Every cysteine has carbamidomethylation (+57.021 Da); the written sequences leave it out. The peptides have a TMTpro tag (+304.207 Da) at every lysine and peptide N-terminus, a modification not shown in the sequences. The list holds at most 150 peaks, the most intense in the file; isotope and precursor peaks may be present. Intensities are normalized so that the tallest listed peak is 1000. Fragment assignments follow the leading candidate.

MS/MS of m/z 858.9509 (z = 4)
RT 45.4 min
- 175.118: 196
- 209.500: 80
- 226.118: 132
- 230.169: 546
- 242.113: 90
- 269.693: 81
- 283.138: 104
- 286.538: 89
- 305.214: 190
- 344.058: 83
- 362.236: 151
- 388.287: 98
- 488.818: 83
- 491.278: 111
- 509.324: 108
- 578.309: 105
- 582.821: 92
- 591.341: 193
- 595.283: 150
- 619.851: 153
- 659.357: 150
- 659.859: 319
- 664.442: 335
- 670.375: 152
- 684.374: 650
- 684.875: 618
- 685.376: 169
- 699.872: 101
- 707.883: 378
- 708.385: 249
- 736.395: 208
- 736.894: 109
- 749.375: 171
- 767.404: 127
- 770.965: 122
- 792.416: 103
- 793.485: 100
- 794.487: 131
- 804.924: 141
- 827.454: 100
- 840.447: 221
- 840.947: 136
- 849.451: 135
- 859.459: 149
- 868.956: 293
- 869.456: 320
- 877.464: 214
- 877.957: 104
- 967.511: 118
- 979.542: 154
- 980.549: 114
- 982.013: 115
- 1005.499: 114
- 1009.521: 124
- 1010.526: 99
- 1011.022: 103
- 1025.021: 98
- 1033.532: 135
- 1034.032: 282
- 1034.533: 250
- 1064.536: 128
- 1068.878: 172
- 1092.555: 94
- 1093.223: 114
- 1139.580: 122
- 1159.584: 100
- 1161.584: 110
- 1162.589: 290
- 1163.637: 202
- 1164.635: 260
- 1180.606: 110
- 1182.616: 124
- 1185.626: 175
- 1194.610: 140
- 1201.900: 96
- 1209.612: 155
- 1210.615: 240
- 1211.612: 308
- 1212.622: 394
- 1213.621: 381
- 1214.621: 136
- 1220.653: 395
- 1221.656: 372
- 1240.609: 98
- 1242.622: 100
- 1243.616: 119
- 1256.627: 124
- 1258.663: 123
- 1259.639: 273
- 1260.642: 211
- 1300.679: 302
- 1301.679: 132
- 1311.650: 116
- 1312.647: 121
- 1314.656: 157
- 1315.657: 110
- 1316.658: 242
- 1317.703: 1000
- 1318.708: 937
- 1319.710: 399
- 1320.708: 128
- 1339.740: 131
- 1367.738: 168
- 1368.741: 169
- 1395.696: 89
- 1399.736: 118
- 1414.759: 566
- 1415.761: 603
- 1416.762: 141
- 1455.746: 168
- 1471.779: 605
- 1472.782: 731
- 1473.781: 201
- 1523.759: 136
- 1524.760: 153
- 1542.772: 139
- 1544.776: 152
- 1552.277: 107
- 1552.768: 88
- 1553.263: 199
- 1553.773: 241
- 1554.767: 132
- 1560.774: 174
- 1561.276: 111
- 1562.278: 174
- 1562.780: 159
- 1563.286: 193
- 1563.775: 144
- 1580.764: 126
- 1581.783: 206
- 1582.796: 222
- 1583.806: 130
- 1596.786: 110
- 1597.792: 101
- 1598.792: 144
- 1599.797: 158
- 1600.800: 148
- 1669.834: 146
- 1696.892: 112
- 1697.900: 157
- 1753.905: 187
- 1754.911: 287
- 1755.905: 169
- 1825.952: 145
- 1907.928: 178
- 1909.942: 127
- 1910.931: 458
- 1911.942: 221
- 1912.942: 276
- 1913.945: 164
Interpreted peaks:
175.118 → y1 +R
664.442 → y3 +GK
793.485 → y4 +E
979.542 → y6 +GE
1163.637 → y8 +PS
1220.653 → y9 +G
1317.703 → y10 +P
659.357 → y10(2+)
1414.759 → y11 +P
707.883 → y11(2+)
1471.779 → y12 +G
736.395 → y12(2+)
1696.892 → y14 +PQ
1753.905 → y15 +G
877.464 → y15(2+)
1033.532 → y19(2+)
1399.736 → y23(2+)
362.236 → b1 +G
491.278 → b2 +E
578.309 → b3 +S
749.375 → b5 +GN
591.341 → b6(2+) +K
619.851 → b7(2+) +G
1367.738 → b8 +E
684.374 → b8(2+)
804.924 → b11(2+) +PGS
840.447 → b12(2+) +A
868.956 → b13(2+) +G
1300.679 → y10-17
1025.021 → y19-17(2+)
1311.650 → b23-18(2+)
1339.740 → a8
226.118 → internal AGP
242.113 → internal PGS
283.138 → internal GPQ
305.214 → intact tag
684.875 → b8(2+) M+1
685.376 → b8(2+) M+2
708.385 → y11(2+) M+1
736.894 → y12(2+) M+1
840.947 → b12(2+) M+1
869.456 → b13(2+) M+1
980.549 → y6 M+1
1034.032 → y19(2+) M+1
1034.533 → y19(2+) M+2
1164.635 → y8 M+1
1221.656 → y9 M+1
1301.679 → y10-17 M+1
1318.708 → y10 M+1
1319.710 → y10 M+2
1320.708 → y10 M+3
1368.741 → b8 M+1
1415.761 → y11 M+1
1416.762 → y11 M+2
1472.782 → y12 M+1
1473.781 → y12 M+2
1697.900 → y14 M+1
1754.911 → y15 M+1
1755.905 → y15 M+2
Best candidate: GESGNKGEPGSAGPQGPPGPSGEEGKR [firm, 99%]
Molecular formula: C126[13C]21H237N37[15N]6O50; Calculated mass: 3431.7851 Da; Precursor mass error: -3.1 ppm; Bond coverage: 20 of 26; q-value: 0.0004; Source protein: Collagen alpha-2(I) chain (COL1A2, P08123); Organism: Homo sapiens; Measured neutral mass: 3431.774 Da; Residues whose order the peaks leave open: P9-S11, P14-Q15, P20-S21, G22-E23, G25-K26

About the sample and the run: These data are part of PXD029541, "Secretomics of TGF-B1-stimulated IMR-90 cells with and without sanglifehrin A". Organism of origin: Homo sapiens. Conditions of this sample: strain: IMR-90; material: lung fibroblast culture supernatant (secretome); method: TMT multiplexed, Orbitrap Fusion Lumos; extract: tryptic peptides. Proteolysis was carried out with trypsin.